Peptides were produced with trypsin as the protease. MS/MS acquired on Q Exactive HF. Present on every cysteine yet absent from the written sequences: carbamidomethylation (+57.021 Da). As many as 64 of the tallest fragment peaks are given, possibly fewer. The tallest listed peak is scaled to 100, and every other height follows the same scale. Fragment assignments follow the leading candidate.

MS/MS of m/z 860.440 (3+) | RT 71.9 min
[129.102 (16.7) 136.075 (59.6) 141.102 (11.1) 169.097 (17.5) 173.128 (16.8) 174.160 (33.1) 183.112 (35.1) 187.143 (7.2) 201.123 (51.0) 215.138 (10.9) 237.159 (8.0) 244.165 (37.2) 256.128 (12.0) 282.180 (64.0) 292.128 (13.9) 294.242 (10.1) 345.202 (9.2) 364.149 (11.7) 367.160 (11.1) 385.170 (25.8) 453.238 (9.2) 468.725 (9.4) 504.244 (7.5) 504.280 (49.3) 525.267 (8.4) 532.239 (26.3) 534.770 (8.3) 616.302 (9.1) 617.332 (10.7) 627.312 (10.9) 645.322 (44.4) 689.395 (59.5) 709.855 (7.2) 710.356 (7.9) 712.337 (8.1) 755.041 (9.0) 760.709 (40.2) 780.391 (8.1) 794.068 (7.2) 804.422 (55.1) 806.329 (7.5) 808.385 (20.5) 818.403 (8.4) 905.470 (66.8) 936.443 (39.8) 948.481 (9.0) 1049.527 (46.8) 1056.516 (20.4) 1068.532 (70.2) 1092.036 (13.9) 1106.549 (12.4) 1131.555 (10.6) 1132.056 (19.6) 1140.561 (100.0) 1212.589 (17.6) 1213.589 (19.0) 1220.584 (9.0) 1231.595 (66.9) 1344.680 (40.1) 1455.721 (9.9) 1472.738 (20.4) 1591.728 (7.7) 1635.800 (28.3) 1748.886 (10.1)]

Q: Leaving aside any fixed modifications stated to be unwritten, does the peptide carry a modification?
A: Reportable modification: yes; deamidation on N16.

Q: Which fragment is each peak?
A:
  244.165 y2 +PK
  504.280 y4 +PY
  689.395 y6 +GK
  345.202 y6 2+
  804.422 y7 +N[Deamidated]
  905.470 y8 +T
  453.238 y8 2+
  1068.532 y9 +Y
  534.770 y9 2+
  1231.595 y10 +Y
  616.302 y10 2+
  1344.680 y11 +L
  1472.738 y12 +Q
  1635.800 y13 +Y
  818.403 y13 2+
  1748.886 y14 +L
  948.481 y15 2+ +F
  1056.516 y17 2+ +SE
  1092.036 y18 2+ +A
  1140.561 y19 2+ +P
  760.709 y19 3+
  201.123 b2 +IS
  129.102 y1-H2O
  1213.589 y10-H2O
  1455.721 y12-NH3
  1131.555 y19-H2O 2+
  1132.056 y19-NH3 2+
  183.112 b2-H2O
  282.180 b3-H2O
  173.128 a2
  141.102 internal PA-CO
  169.097 internal PA
  256.128 internal PAS
  292.128 internal YQ
  364.149 internal SEF
  385.170 internal PASE
  532.239 internal PASEF
  645.322 internal PASEFL
  136.075 immonium Y

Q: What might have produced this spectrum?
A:
  ISVPASEFLYQLYYTN[Deamidated]GKPYPK 99%